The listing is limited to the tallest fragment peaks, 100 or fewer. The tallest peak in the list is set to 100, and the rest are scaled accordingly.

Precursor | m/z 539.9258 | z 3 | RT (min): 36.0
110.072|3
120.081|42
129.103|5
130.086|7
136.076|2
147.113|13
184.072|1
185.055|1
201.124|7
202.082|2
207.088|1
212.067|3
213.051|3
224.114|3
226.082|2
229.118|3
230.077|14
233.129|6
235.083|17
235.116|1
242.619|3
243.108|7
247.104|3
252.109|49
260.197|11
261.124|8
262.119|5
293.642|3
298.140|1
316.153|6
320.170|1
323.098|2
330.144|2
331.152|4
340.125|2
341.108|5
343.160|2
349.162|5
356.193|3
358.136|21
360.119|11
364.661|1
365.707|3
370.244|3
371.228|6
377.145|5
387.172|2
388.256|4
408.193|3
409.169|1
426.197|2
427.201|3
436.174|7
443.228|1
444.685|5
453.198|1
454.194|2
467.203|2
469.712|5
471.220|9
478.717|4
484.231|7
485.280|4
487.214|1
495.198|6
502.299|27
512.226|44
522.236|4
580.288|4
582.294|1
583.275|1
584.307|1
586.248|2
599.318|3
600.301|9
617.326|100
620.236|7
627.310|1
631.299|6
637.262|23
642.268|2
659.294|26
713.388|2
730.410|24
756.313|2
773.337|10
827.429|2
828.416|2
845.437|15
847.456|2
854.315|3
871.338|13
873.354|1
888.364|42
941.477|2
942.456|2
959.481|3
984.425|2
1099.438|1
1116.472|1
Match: NHPYFNDLDNQIK
How sure: confident, 99%
Alternative assignments: none found
Modifications: none | Chemical formula: C72H104N20O23 | Error: -1.7 ppm | Intensity explained: 86% | Backbone bonds with an ion: 11 of 12 | From protein: Cyclin-dependent kinase 1 (CDK1, P06493) | Organism: Homo sapiens | Order taken from the database: N1-H2
Identified fragments: Imm-H 110.072, Imm-F 120.081, y1-18 129.103, y1-17 130.086, Imm-Y 136.076, y1 147.113, internal DL-28 201.124, internal ND-28 202.082, a2 224.114, internal DL 229.118, internal ND 230.077, internal PY-28 233.129, b2-17 235.083, internal NQ 243.108, b2 252.109, y2 260.197, internal PY 261.124, internal FN 262.119, b3-18 331.152, internal NDL 343.160, b3 349.162, internal NQI 356.193, internal DNQ 358.136, y6^2 365.707, y3-18 370.244, y3-17 371.228, internal FND 377.145, b6^2 387.172, y3 388.256, internal PYF 408.193, b7-17^2 436.174, b7^2 444.685, internal LDNQ 471.220, a4 484.231, b4-17 495.198, y4 502.299, b4 512.226, internal PYFN 522.236, y5-18 599.318, y5-17 600.301, y5 617.326, a5 631.299, internal PYFND 637.262, b5-17 642.268, b5 659.294, y6-17 713.388, y6 730.410, b6-17 756.313, b6 773.337, y7-18 827.429, y7-17 828.416, y7 845.437, b7-17 871.338, b7 888.364, y8-18 941.477, y8-17 942.456, y8 959.481, b8-17 984.425, b9-17 1099.438, b9 1116.472

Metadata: Sample: Homo sapiens. Fragment ions were generated by HCD.